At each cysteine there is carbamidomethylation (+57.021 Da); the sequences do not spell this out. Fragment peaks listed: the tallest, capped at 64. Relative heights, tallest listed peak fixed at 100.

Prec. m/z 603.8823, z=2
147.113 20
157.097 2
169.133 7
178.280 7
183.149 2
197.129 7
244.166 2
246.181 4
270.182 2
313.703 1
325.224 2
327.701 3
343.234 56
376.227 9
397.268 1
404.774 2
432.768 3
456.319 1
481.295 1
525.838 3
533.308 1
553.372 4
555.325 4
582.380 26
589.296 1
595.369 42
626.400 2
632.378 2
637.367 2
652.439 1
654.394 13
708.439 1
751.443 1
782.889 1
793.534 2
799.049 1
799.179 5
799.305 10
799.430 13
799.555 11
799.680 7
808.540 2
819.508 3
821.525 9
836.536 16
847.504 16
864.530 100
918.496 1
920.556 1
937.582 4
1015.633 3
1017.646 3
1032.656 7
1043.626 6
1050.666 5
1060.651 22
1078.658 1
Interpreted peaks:
* 147.11 = y1
* 157.10 = b1
* 169.13 = internal-VP-CO
* 197.13 = internal-VP
* 246.18 = y2
* 270.18 = b2
* 325.22 = y3-H2O
* 327.70 = b5 2+
* 343.23 = y3
* 376.23 = b6 2+
* 404.77 = y7 2+
* 432.77 = b7 2+
* 456.32 = y4
* 481.30 = b8 2+
* 525.84 = y9 2+
* 553.37 = y5
* 555.33 = b4
* 595.37 = precursor-NH3 2+
* 626.40 = a5
* 637.37 = b5-NH3
* 652.44 = y6
* 654.39 = b5
* 751.44 = b6
* 808.54 = y7
* 836.54 = a7
* 847.50 = b7-NH3
* 864.53 = b7
* 920.56 = y8-NH3
* 937.58 = y8
* 1032.66 = y9-H2O
* 1043.63 = b9-NH3
* 1050.67 = y9
* 1060.65 = b9
Candidate: [Carbamyl]-LLERVPIPVK
Chance of being right: 80%
Close rivals: other (confidence 20%)

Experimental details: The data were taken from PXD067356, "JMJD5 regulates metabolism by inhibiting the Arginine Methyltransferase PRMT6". The study covers Homo sapiens and Mus musculus. Sample details: genotype: JMJD5 catalytically dead mutant. The proteins were cleaved with trypsin. Setup: Orbitrap Fusion Lumos, HCD.